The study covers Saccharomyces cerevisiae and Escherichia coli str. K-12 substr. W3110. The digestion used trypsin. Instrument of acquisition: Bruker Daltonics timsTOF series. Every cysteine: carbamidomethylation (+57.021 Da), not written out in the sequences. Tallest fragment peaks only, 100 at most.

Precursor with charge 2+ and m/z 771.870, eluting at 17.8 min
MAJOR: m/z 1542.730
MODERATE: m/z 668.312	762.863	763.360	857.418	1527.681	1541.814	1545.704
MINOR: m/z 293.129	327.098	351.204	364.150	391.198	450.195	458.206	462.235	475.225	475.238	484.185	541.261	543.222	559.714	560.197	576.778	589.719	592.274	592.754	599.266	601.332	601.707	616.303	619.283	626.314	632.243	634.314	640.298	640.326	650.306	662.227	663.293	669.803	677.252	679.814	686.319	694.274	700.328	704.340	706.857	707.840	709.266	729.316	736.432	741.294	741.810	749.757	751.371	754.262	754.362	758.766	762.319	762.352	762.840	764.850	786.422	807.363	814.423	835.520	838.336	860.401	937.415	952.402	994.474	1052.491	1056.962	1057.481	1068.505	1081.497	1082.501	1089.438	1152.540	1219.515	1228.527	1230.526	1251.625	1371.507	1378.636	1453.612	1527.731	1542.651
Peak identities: 475.238 = y(4), 857.418 = y(8), 994.474 = y(9) +H, 1081.497 = y(10) +S, 541.261 = y(10)^2+, 1152.540 = y(11) +A, 576.778 = y(11)^2+, 1251.625 = y(12) +V, 626.314 = y(12)^2+, 707.840 = y(13)^2+ +Y, 391.198 = b(3) +QYV, 462.235 = b(4) +A, 686.319 = b(6) +SH, 1068.505 = b(10), 1228.527 = b(11) +C, 663.293 = b(12)^2+ +P, 458.206 = y(4)-NH3, 668.312 = b(6)-H2O, 952.402 = b(9)-NH3, 1378.636 = b(13)-H2O, 762.863 = parent-H2O^2+, 763.360 = parent-NH3^2+, 1542.730 = parent, 543.222 = internal PGEVC, 1082.501 = y(10) iso1
Interpretation: QYVASHPGEVCPAK - 0.99
Elemental formula: C67H103N19O21S; Bonds covered: 9 of 13; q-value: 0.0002; From protein: Alkyl hydroperoxide reductase C (ahpC, P0AE10); Stretches of unproven order: P7-V10, A13-K14